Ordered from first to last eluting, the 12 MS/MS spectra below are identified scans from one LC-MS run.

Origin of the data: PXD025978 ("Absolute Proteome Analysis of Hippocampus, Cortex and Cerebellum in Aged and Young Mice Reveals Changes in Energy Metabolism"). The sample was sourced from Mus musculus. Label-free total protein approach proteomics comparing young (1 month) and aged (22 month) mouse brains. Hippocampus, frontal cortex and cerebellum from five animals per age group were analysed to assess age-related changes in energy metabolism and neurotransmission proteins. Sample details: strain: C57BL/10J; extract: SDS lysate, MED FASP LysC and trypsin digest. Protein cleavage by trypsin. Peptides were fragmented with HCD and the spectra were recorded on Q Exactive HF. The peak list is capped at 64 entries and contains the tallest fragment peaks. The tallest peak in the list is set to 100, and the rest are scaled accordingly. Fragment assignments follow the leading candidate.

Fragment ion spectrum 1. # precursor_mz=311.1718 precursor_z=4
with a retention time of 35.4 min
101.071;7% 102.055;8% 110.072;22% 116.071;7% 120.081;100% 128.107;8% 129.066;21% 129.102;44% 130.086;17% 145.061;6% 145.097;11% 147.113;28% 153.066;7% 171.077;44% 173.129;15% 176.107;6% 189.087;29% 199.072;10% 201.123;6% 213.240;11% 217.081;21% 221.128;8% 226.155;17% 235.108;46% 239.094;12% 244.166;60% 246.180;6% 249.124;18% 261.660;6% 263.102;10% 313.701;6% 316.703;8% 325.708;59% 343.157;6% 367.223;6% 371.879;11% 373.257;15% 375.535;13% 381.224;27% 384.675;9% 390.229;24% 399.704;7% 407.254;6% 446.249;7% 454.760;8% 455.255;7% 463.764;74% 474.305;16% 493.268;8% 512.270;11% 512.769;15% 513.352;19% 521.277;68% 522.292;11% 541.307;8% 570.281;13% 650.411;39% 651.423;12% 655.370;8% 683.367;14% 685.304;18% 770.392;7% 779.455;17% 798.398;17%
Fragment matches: 102.06 imm(E), 110.07 imm(H), 120.08 imm(F), 129.10 y1-H2O+, 130.09 y1-NH3+, 147.11 y1+, 173.13 a2+, 189.09 int. TD-CO, 199.07 int. TD-H2O, 201.12 b2+, 217.08 int. TD, 226.16 y2-H2O+, 235.11 int. DF-CO, 244.17 y2+, 263.10 int. DF, 325.71 y5++, 381.22 y6-H2O++, 390.23 y6++, 407.25 int. HRI, 454.76 y7-H2O++, 455.26 y7-NH3++, 463.76 y7++, 512.27 y8-H2O++, 512.77 y8-NH3++, 513.35 y4+, 521.28 y8++, 570.28 int. FEHR, 650.41 y5+, 779.46 y6+
Plausible peptides:
- VTDFEHRIPK (confidence 99%)

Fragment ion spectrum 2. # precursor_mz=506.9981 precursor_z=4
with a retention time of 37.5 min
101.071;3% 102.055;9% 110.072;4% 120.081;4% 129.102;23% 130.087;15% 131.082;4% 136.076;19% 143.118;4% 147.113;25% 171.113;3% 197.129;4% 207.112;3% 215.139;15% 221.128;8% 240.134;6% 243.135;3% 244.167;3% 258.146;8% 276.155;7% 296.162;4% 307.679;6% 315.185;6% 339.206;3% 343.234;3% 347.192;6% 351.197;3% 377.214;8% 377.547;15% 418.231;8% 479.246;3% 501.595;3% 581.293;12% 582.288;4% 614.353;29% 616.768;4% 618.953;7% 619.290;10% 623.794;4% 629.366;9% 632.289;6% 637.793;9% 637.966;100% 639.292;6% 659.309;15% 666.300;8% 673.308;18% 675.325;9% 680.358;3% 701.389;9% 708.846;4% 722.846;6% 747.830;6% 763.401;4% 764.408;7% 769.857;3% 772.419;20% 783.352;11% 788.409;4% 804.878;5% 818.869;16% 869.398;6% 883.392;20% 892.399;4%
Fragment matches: 101.07 imm(Q), 102.06 imm(E), 129.10 y1-H2O+, 130.09 y1-NH3+, 136.08 imm(Y), 143.12 a2+, 147.11 y1+, 171.11 b2+, 258.15 y2-H2O+, 276.16 y2+, 347.19 y3+, 418.23 y4+, 581.29 y5+, 618.95 y17+++, 619.29 y17+++ 13C, 637.79 b12++, 637.97 y18+++, 673.31 b13++, 680.36 y6+, 722.85 b14++, 783.35 b8-NH3+
Plausible peptides:
- IGGSERCPRCSQAVYAAEK (confidence 99%)

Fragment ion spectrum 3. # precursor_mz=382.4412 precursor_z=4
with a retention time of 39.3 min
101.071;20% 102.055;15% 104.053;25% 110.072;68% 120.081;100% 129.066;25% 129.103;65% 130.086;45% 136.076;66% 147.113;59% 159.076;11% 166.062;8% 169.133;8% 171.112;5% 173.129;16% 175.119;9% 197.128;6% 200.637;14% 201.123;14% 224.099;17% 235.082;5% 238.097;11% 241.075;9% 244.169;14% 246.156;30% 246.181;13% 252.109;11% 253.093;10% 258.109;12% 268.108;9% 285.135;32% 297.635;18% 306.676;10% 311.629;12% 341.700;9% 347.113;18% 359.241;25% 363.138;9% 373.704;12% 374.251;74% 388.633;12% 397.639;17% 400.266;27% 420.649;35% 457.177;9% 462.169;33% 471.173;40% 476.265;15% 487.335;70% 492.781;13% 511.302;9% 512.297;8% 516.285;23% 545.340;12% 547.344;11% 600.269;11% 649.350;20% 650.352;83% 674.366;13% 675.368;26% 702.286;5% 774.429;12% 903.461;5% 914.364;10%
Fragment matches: 110.07 imm(H), 120.08 imm(F), 129.10 y1-H2O+, 130.09 y1-NH3+, 147.11 y1+, 173.13 int. TV-CO, 201.12 int. TV, 241.08 int. HC, 244.17 y4++, 285.14 b2+, 311.63 b5++, 363.14 b6++, 374.25 y3+, 420.65 b7++, 462.17 b8-H2O++, 471.17 b8++, 487.34 y4+
Plausible peptides:
- FHCPHCDTVIARK (confidence 99%)

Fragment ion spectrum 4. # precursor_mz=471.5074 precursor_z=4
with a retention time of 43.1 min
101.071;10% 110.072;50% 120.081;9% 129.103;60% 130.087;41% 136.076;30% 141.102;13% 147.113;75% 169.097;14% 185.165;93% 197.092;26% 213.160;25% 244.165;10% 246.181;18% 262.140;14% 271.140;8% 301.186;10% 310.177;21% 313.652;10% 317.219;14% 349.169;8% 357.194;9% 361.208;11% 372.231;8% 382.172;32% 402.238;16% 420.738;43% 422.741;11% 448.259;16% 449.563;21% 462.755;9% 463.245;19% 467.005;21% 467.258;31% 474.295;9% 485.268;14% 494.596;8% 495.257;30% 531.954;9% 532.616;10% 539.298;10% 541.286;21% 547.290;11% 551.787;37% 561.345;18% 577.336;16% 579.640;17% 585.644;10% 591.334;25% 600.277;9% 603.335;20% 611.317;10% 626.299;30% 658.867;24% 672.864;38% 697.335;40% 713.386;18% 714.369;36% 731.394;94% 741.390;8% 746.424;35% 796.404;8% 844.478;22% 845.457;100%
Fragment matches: 110.07 imm(H), 129.10 y1-H2O+, 130.09 y1-NH3+, 136.08 imm(Y), 147.11 y1+, 197.09 b2-NH3+, 244.17 y2+, 301.19 y3+, 402.24 y4+, 467.01 prec-H2O++++, 467.26 prec-NH3++++, 494.60 b12+++, 539.30 y5+, 547.29 b14+++, 579.64 b15+++, 591.33 b10++, 672.86 b11++, 741.39 b12++
Plausible peptides:
- VNARERIVGWYHTGPK (confidence 90%)
Probably mixed in: VIQEIVDK/2 at m/z 472.28, with 213.16 b2+, 262.14 y2+, 361.21 y3+, 474.30 y4+, 603.34 y5+, 731.39 y6+, 844.48 y7+

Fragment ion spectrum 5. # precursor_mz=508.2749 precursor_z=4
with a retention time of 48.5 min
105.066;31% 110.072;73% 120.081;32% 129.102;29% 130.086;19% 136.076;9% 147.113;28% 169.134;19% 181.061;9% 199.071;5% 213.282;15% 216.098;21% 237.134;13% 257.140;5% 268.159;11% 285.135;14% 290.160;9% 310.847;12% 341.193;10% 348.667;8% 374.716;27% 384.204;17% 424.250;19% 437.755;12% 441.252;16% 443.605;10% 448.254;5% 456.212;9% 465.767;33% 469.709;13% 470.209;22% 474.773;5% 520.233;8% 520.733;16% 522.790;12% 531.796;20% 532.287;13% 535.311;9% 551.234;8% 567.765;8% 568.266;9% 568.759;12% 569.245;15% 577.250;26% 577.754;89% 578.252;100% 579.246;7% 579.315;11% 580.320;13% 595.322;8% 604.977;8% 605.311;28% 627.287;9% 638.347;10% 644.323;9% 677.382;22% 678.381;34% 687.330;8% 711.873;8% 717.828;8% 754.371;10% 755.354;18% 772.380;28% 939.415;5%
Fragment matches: 110.07 imm(H), 129.10 y1-H2O+, 130.09 y1-NH3+, 147.11 y1+, 268.16 b4++, 341.19 y3+, 374.72 b6++, 424.25 b7++, 465.77 b8-H2O++, 474.77 b8++, 522.79 b9-H2O++, 531.80 b9++, 535.31 b4+, 580.32 b10++, 627.29 y6-NH3+, 644.32 y6+, 754.37 y7-H2O+, 755.35 y7-NH3+, 772.38 y7+
Plausible peptides:
- RHLQVNVTNPVQCSLHGK (confidence 99%)

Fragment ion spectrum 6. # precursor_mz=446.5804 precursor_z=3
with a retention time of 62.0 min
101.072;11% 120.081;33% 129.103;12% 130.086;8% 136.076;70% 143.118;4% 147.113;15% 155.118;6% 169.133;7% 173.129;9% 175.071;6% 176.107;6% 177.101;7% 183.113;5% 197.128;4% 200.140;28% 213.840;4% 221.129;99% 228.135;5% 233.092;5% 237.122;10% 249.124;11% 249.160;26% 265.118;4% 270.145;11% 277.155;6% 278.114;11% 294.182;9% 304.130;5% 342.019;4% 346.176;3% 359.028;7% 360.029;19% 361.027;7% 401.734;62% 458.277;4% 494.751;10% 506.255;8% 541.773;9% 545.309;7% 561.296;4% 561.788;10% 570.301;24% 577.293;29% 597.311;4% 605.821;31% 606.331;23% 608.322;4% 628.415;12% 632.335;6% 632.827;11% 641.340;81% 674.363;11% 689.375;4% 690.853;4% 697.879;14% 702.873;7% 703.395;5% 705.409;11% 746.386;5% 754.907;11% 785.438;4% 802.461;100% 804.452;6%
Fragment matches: 120.08 imm(F), 129.10 y1-H2O+, 130.09 y1-NH3+, 147.11 y1+, 221.13 a2+, 249.12 b2+, 346.18 y3-NH3+, 401.73 y7++, 458.28 y8++, 545.31 y10++, 705.41 y6+, 785.44 y7-NH3+, 802.46 y7+
Plausible peptides:
- TFSSIPVSRICK (confidence 99%)

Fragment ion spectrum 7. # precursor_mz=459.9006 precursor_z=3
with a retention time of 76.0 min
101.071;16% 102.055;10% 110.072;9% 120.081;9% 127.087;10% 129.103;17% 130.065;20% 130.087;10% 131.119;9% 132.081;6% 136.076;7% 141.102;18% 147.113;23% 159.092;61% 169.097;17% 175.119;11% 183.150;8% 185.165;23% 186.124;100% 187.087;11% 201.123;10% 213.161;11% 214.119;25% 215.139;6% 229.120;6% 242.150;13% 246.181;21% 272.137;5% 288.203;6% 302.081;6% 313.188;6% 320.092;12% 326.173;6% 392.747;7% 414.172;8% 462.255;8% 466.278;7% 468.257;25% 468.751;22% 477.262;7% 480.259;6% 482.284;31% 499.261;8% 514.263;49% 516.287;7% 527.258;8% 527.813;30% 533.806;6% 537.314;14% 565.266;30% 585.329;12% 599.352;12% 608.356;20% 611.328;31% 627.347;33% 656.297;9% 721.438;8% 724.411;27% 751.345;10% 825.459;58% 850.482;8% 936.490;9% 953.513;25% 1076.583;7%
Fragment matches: 102.06 imm(E), 129.10 y1-H2O+, 130.09 y1-NH3+, 147.11 y1+, 159.09 imm(W), 246.18 y2+, 272.14 b2+, 302.08 int. CTD-H2O, 320.09 int. CTD, 462.26 y4+, 514.26 b4+, 565.27 y5+, 599.35 a5+, 627.35 b5+, 751.35 y6+
Plausible peptides:
- DRLELWCTDVK (confidence 99%)
Probably mixed in: NVVLQTLEGHLR/3 at m/z 460.27, with 175.12 y1+, 214.12 b2+, 288.20 y2+, 313.19 b3+, 482.28 y4+, 611.33 y5+, 724.41 y6+, 825.46 y7+, 953.51 y8+

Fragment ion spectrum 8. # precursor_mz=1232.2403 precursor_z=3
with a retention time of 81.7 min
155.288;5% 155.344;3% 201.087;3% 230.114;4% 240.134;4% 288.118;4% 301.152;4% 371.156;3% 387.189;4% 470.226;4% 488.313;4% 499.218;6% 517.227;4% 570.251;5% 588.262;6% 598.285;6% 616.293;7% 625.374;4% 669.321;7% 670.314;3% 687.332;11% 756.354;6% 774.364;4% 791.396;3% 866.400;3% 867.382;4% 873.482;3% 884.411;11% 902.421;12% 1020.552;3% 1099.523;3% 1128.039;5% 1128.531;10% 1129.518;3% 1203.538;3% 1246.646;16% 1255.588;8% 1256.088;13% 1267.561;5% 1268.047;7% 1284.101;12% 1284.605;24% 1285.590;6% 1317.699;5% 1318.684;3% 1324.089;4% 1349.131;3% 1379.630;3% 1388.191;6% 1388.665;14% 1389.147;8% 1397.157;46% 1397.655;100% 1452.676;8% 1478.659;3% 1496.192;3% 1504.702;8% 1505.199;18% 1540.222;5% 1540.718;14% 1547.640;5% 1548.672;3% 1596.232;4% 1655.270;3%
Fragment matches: 201.09 int. AE, 230.11 int. TQ, 240.13 b3-H2O+, 288.12 int. SAE, 301.15 int. TQA, 387.19 b4+, 470.23 b5-H2O+, 488.31 y4+, 598.29 b6-H2O+, 616.29 b6+, 625.37 y5+, 669.32 b7-H2O+, 670.31 b7-NH3+, 687.33 b7+, 756.35 b8-H2O+, 774.36 b8+, 873.48 y7+, 884.41 b9-H2O+, 902.42 b9+, 1020.55 y8+, 1099.52 y19++, 1128.04 y20++, 1128.53 b11+, 1246.65 y10+, 1255.59 y23++, 1256.09 y23++ 13C, 1284.10 y24++, 1284.61 y24++ 13C, 1317.70 y11+, 1397.16 y26++, 1397.66 y26++ 13C, 1452.68 y27-NH3++, 1496.19 y28-NH3++, 1504.70 y28++, 1505.20 y28++ 13C, 1540.22 y29++, 1540.72 y29++ 13C
Plausible peptides:
- VSAETQASQPEGPGTGPMEEGHEAAPEFTFHVEIK (confidence 90%)

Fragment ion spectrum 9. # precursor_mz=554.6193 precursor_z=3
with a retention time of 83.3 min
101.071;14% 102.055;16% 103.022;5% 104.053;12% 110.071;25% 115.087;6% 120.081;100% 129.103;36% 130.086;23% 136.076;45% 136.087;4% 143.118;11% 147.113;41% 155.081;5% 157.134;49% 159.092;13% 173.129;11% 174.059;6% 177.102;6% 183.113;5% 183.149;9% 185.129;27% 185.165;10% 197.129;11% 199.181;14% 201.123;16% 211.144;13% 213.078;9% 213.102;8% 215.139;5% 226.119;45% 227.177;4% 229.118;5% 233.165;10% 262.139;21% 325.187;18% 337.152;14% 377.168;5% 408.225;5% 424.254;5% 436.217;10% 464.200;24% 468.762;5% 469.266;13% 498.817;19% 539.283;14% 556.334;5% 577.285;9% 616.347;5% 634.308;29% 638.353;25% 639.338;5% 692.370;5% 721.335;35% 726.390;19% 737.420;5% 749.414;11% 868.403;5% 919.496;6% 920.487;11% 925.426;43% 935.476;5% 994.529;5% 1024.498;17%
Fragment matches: 101.07 imm(Q), 102.06 imm(E), 120.08 imm(F), 129.10 y1-H2O+, 130.09 y1-NH3+, 147.11 y1+, 157.13 a2+, 173.13 int. LS-CO, 183.11 int. LS-H2O, 185.13 b2+, 201.12 int. LS, 226.12 int. PQ, 262.14 y2+, 325.19 int. PQV, 377.17 y3+, 424.25 int. PQVV, 464.20 y4+, 539.28 b5+, 577.29 y5+, 634.31 y6+, 638.35 b6+, 721.34 y7+, 737.42 b7+, 868.40 y8+, 925.43 y9+, 1024.50 y10+
Plausible peptides:
- AIEPQVVGFSGLSDDK (confidence 99%)

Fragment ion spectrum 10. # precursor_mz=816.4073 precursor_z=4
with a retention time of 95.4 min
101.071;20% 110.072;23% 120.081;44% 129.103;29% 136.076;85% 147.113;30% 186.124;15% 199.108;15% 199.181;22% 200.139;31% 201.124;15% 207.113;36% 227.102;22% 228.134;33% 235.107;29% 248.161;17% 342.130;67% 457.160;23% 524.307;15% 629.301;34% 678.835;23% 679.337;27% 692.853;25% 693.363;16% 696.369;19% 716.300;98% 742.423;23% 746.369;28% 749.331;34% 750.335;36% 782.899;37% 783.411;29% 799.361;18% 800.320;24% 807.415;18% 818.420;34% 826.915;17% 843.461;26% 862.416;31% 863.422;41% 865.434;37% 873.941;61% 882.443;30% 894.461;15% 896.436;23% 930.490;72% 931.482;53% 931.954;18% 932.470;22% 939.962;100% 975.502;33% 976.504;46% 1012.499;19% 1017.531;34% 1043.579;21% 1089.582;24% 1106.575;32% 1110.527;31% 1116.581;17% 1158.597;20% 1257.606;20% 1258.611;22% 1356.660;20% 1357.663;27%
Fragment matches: 101.07 imm(Q), 110.07 imm(H), 120.08 imm(F), 129.10 y1-H2O+, 136.08 imm(Y), 147.11 y1+, 199.11 int. PE-CO, 200.14 a2+, 201.12 int. IS, 207.11 int. AY-CO, 227.10 int. PE, 228.13 b2+, 235.11 int. AY, 248.16 y2+, 342.13 int. DPE, 457.16 int. DPED, 524.31 y4+, 692.85 y12++, 742.42 y6+, 782.90 b14++, 818.42 b15++, 843.46 y7+, 862.42 y23+++, 873.94 b16-NH3++, 882.44 b16++, 930.49 y8+, 939.96 b17++, 1012.50 y27+++, 1043.58 y9+, 1110.53 b20++, 1158.60 y10+
Plausible peptides:
- NIIAEHEIRNISCAAQDPEDLSTFAYITK (confidence 99%)

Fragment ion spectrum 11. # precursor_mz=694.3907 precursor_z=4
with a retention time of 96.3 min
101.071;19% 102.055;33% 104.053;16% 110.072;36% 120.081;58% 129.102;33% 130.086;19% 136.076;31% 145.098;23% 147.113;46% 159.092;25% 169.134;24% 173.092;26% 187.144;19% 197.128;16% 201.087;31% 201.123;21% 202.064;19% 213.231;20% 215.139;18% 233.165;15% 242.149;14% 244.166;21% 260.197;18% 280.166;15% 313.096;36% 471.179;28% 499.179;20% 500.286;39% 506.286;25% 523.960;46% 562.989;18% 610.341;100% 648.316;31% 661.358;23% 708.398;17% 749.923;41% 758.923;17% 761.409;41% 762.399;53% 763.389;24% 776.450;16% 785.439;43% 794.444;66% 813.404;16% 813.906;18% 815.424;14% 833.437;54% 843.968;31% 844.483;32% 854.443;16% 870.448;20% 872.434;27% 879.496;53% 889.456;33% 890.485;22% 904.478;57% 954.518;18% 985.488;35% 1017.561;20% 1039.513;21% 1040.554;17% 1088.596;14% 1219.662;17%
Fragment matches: 101.07 imm(Q), 104.05 imm(M), 110.07 imm(H), 129.10 y1-H2O+, 130.09 y1-NH3+, 145.10 int. TA-CO, 147.11 y1+, 169.13 int. PV-CO, 173.09 int. TA, 197.13 int. PV, 201.12 int. VT, 242.15 int. QL, 506.29 b14+++, 562.99 b16+++, 610.34 b11++, 661.36 y6+, 708.40 b13++, 749.92 b14-H2O++, 758.92 b14++, 762.40 y7+, 785.44 b15-H2O++, 794.44 b15++, 815.42 y8-H2O+, 833.44 y8+, 879.50 b17++, 904.48 y9+, 954.52 y20-NH3++, 1017.56 y10+, 1088.60 y11+, 1219.66 b11+
Plausible peptides:
- LARMQLHGIAQPVTAVALAATSLQADK (confidence 90%)

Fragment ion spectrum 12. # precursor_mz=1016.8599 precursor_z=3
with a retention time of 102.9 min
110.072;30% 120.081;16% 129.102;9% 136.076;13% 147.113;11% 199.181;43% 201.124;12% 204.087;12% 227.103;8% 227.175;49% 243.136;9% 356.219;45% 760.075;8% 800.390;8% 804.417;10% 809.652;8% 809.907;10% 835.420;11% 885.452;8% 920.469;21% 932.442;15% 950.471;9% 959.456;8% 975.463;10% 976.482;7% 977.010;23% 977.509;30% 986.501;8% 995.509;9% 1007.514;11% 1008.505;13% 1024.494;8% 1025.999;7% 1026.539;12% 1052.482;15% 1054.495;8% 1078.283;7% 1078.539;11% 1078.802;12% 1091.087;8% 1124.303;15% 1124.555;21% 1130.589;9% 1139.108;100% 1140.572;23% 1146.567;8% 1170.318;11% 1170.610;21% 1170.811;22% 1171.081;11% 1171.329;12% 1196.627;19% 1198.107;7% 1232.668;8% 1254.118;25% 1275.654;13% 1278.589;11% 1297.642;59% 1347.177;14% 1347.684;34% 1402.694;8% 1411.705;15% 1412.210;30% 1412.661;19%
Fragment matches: 110.07 imm(H), 136.08 imm(Y), 199.18 a2+, 227.18 b2+, 243.14 int. LE, 356.22 b3+, 835.42 y14++, 920.47 y16++, 977.01 y17++, 977.51 y17++ 13C, 1026.54 y18++, 1078.54 b10-H2O+, 1130.59 y20-NH3++, 1139.11 y20++, 1196.63 y21++, 1254.12 y22++, 1275.65 y10+, 1297.64 y23++, 1347.18 y24++, 1347.68 y24++ 13C, 1402.69 y25-H2O++, 1411.71 y25++, 1412.21 y25++ 13C
Plausible peptides:
- LLEVSDDPQVLAVAAHDVGEYVRHYPR (confidence 90%)